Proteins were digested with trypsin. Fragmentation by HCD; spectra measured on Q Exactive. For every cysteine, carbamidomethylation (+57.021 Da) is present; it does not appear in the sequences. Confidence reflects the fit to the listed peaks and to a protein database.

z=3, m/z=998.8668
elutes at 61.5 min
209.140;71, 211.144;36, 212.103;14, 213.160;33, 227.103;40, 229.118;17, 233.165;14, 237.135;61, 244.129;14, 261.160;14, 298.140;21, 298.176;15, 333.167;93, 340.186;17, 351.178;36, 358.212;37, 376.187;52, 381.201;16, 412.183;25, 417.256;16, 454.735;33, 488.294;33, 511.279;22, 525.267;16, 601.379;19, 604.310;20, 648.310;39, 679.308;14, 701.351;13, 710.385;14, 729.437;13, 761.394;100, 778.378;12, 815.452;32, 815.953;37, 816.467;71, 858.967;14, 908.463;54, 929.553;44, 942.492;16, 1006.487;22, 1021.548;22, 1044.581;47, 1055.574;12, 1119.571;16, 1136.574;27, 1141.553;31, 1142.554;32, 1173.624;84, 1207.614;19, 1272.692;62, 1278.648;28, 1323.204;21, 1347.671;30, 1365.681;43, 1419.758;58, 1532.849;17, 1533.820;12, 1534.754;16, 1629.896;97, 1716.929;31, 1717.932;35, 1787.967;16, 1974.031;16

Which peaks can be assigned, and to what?
a2 209.140; internal-PL 211.144; internal-NP 212.103; internal-PQ(deam) 227.103; internal-ID 229.118; internal-IF-CO 233.165; b2 237.135; internal-IF 261.160; internal-PQ(deam)A 298.140; internal-SPL 298.176; b3-H2O 333.167; b3 351.178; internal-PLF 358.212; internal-FID 376.187; b7²⁺ 381.201; internal-NPQ(deam)A 412.183; y3 417.256; b8²⁺ 454.735; y4 488.294; b9²⁺ 511.279; y5 601.379; b11²⁺ 604.310; b6 648.310; internal-PLFVED 701.351; y12²⁺ 710.385; y6 729.437; b7 761.394; y14²⁺ 815.452; y14²⁺ 13C 815.953; y7 816.467; y15²⁺ 858.967; b8 908.463; y8 929.553; b9 1021.548; y9 1044.581; b10 1136.574; y10 1173.624; b11 1207.614; y11 1272.692; b12 1278.648; b13-H2O 1347.671; b13 1365.681; y12 1419.758; y13 1532.849; y14 1629.896; y15 1716.929; y15 13C 1717.932; y16 1787.967; y18 1974.031

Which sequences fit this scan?
HVNPQ(deam)AIFIDAASPLFVEDISQIANKR
Estimated confidence: fairly confident
Alternative assignments: nothing close

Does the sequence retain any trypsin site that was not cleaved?
Total missed: 1 (after K26).